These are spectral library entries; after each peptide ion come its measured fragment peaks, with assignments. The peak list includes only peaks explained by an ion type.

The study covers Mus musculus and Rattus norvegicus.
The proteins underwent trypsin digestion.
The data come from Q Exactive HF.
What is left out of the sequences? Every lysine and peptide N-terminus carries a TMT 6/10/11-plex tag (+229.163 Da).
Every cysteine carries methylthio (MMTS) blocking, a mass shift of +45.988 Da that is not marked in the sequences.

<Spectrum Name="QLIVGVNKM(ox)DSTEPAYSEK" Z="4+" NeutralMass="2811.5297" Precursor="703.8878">
<mz_values>136.075 141.101 169.096 230.169 330.232 332.158 358.226 376.273 443.314 453.249 462.253 471.310 505.315 556.402 574.340 584.393 592.347 655.928 683.462 729.449 740.483 755.407 786.959 826.445 830.473 839.553 871.996 881.000 923.499 945.518 953.594 1029.564</mz_values>
<intensity_values>50 24 20 100 14 7 54 55 9 5 25 54 36 5 5 43 82 14 22 6 30 37 13 15 6 7 5 11 25 38 5 14</intensity_values>
<annotation>"immonium Y" "internal-PA-CO" "internal-PA" "tag ion" "a1" "internal-PAY" "b1" "y1" "a2" "y6-H2O 2+" "y6 2+" "b2" "y2" "a3" "y3-H2O" "b3" "y3" "b8 2+" "b4" "b9 2+" "b5" "y4" "b10 2+" "y5" "b11 2+" "b6" "b12-H2O 2+" "b12 2+" "y6" "b13 2+" "b7" "b15 2+"</annotation>
</Spectrum>
Estimated probability: 99%